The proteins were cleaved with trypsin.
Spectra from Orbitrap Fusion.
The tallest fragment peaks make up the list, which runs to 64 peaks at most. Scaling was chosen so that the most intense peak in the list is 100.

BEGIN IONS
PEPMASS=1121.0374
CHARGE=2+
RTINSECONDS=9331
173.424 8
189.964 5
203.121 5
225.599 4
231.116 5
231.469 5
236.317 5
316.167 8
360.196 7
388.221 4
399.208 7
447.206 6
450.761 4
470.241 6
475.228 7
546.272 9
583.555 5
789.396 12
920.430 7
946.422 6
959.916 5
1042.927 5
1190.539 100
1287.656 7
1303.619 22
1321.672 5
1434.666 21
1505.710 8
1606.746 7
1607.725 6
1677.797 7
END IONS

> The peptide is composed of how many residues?
20 amino acid residues.

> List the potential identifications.
MVFSVATAMIPFLENDDANR
Confidence: very strong

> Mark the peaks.
ion	m/z
y10	1190.539
y11	1303.619
y12	1434.666
b8-H2O	789.396
b5-H2O	546.272
y13	1505.710
internal AMI	316.167
y14	1606.746
y4	475.228
y3	360.196
y15	1677.797
b9-H2O	920.430
b4-H2O	447.206
y8	946.422
b2	231.116
a2	203.121